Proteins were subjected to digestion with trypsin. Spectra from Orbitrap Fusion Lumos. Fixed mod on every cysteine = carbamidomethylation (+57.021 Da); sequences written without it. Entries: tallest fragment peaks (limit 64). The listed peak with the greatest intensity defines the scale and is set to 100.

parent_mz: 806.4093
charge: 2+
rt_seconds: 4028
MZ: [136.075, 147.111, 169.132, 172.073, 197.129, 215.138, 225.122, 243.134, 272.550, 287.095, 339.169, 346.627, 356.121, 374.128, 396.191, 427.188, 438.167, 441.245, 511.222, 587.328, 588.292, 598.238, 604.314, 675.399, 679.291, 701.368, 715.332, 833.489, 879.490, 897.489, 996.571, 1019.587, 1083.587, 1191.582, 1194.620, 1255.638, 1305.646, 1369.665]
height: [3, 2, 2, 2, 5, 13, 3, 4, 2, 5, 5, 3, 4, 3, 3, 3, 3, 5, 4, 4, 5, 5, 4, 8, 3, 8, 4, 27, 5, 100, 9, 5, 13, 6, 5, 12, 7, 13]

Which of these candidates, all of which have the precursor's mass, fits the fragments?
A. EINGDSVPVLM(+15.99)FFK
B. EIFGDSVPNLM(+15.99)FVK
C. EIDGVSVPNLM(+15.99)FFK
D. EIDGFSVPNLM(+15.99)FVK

Selected: A, EINGDSVPVLM(+15.99)FFK. Matched fragment ions of the b and y series: 11 for A, 3 for B, 6 for C and 3 for D.

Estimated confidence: near certain, 99%
Peak identities: y1 (147.111); y3 (441.245); y4 (588.292); y5 (701.368); y7 (897.489); y8 (996.571); y9 (1083.587); y11 (1255.638); y12 (1369.665); b2 (243.134); b7 (715.332); y7-CH4SO (833.489); y9-CH4SO (1019.587); b2-H2O (225.122); b3-H2O (339.169); b4-H2O (396.191); b5-H2O (511.222); b6-H2O (598.238); a2 (215.138); int. VP-CO (169.132); int. NG (172.073); int. VP (197.129); int. NGDS (374.128); int. PVLM(+15.99)F (604.314)